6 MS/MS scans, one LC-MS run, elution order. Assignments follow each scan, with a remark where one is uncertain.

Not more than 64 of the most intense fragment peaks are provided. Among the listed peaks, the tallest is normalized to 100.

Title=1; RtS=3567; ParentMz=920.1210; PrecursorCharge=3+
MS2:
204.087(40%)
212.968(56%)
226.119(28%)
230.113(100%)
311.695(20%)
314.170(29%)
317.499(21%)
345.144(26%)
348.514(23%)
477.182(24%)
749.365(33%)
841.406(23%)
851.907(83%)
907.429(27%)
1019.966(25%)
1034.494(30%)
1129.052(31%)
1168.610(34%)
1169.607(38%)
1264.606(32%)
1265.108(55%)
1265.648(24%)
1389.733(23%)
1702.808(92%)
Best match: TQDGVALEIQPLNSQEGIDSEEKEK isolated at M+1
Confidence: 90%
Formula: C115H189N31O47 | Explained intensity: 69%
Marked peaks: 226.119 (internal QP), 230.113 (b2), 314.170 (internal ALE), 345.144 (b3), 749.365 (y6), 851.907 (y15^2), 907.429 (y16-NH3^2), 1034.494 (y9), 1129.052 (y20^2), 1169.607 (y21-H2O^2), 1264.606 (y23^2), 1265.108 (y23^2 isotope), 1265.648 (b12), 1702.808 (y15)

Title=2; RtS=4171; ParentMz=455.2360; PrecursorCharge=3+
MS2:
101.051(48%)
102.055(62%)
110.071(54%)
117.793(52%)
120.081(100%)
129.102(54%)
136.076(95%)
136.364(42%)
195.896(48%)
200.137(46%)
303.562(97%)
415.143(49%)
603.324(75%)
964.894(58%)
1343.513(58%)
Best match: KKAC(pam)EEIDLDK isolated at M+1
Confidence: 55%
Marked peaks: 102.055 (imm(E)), 129.102 (b2^2), 603.324 (y5)

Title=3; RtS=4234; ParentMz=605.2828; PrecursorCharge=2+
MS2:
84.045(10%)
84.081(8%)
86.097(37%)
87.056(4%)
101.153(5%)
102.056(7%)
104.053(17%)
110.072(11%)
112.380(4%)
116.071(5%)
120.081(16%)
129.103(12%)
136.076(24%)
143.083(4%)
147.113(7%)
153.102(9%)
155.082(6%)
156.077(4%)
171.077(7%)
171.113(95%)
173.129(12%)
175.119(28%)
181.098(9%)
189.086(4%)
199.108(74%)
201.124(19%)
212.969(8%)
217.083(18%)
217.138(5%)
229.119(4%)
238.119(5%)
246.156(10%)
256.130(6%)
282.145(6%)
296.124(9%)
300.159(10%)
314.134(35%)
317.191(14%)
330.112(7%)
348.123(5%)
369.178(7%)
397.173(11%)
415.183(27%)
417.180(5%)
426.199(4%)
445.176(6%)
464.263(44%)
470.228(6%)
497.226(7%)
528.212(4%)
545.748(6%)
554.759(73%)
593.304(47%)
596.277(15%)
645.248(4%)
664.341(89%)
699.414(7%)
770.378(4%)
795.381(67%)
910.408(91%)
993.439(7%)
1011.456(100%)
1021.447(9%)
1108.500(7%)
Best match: TPTDMAEFAAR
Confidence: 99%
Formula: C51H80N14O18S | Error: +1.2 ppm | Explained intensity: 80%
Marked peaks: 84.045 (imm(E-H2O)), 102.056 (imm(E)), 104.053 (imm(M)), 120.081 (imm(F)), 143.083 (internal AA), 171.113 (a2), 175.119 (y1), 181.098 (b2-H2O), 189.086 (internal TD-CO), 199.108 (b2), 217.083 (internal TD), 246.156 (y2), 282.145 (b3-H2O), 296.124 (internal PTD-H2O), 300.159 (b3), 314.134 (internal PTD), 317.191 (y3), 330.112 (internal TDM-H2O), 348.123 (internal TDM), 397.173 (b4-H2O), 415.183 (b4), 445.176 (internal PTDM), 464.263 (y4), 497.226 (y9-H2O^2), 528.212 (b5-H2O), 545.748 (y10-H2O^2), 554.759 (y10^2), 593.304 (y5), 596.277 (p-H2O^2), 664.341 (y6), 795.381 (y7), 910.408 (y8), 993.439 (y9-H2O), 1011.456 (y9), 1108.500 (y10)

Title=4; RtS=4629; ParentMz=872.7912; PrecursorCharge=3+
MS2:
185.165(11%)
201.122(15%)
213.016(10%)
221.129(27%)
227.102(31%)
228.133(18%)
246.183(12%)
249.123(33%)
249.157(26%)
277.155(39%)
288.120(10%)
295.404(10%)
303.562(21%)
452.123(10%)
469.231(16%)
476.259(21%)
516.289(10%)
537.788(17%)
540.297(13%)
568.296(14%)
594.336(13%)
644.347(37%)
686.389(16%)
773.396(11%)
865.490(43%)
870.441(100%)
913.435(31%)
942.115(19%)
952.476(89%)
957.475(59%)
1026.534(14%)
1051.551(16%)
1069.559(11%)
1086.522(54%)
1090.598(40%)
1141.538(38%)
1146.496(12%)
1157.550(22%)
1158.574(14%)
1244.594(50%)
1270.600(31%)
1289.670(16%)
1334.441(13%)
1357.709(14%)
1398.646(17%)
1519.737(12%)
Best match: YLLPGHLAPAGPLASAESPEPVSWR isolated at M+1
Confidence: 90%
Formula: C121H183N31O34 | Explained intensity: 50%
Marked peaks: 227.102 (internal PE), 249.157 (a2), 277.155 (b2), 288.120 (internal SAE), 476.259 (internal PGHLA), 594.336 (b12^2), 644.347 (y5), 686.389 (b14^2), 773.396 (y6), 865.490 (b8), 870.441 (y7), 957.475 (y8), 1086.522 (y9), 1090.598 (b11), 1157.550 (y10), 1244.594 (y11)

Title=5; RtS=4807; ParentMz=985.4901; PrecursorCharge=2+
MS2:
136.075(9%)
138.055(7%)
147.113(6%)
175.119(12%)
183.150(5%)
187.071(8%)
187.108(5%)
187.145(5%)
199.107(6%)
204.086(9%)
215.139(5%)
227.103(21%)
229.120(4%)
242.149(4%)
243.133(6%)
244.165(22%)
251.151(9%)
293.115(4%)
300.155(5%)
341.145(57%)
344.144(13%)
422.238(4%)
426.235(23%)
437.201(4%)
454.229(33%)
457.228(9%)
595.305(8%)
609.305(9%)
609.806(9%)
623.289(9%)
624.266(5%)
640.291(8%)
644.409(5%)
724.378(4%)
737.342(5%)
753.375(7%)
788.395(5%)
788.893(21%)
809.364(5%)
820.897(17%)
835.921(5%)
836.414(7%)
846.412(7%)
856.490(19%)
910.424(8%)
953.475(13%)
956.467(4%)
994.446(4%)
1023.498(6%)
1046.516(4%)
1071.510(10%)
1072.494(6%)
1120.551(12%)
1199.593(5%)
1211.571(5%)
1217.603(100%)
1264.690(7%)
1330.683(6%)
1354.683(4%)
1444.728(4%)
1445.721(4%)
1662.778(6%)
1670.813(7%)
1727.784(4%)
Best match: DAIPENLPPLTADFAE(me)DK
Confidence: 70%
Also possible: DAIPENLPPLTADFAED(me)K (10%); DAIPENLPPLTAD(me)FAEDK (5%)
Marked peaks, taking the likeliest candidate: 147.113 (y1), 187.071 (b2), 300.155 (b3), 341.145 (internal PEN), 422.238 (internal NLPP), 454.229 (internal IPEN), 595.305 (internal PPLTAD), 609.305 (y11^2), 609.806 (y11^2 isotope), 640.291 (b6), 753.375 (b7), 809.364 (y7), 835.921 (y15^2), 1023.498 (y9), 1120.551 (y10), 1199.593 (y11-H2O), 1217.603 (y11), 1330.683 (y12), 1444.728 (y13), 1445.721 (y13 isotope), 1670.813 (y15)

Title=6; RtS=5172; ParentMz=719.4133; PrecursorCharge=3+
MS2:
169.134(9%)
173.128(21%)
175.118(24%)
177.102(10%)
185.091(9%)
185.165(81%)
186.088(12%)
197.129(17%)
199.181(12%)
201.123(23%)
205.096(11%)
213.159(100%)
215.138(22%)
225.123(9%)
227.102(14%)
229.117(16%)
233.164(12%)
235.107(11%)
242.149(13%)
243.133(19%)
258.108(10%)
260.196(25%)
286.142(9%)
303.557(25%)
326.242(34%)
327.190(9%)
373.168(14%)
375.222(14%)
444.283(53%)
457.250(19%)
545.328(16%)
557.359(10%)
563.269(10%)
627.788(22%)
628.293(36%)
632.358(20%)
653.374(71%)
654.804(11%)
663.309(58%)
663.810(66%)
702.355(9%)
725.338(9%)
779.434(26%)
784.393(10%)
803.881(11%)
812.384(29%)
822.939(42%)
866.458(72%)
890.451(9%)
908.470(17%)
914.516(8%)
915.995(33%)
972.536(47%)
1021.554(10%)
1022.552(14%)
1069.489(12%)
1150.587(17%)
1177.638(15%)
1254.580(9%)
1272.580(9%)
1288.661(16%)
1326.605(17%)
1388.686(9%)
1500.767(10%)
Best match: VLLVSPELQAAVEEVLPSLK and a sodium ion in place of a proton (+21.982 Da), position not fixed by the fragments
Confidence: 40%
Marked peaks: 185.165 (a2), 213.159 (b2), 242.149 (internal AAV), 260.196 (y2), 326.242 (b3), 444.283 (y4), 557.359 (y5), 822.939 (y15^2), 866.458 (y16^2), 915.995 (y17^2), 972.536 (y18^2), 1177.638 (y11), 1288.661 (y12-NH3), 1500.767 (b14)

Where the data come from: The sample derives from Bos taurus. Digestion of the proteins employed trypsin. Run on Q Exactive HF.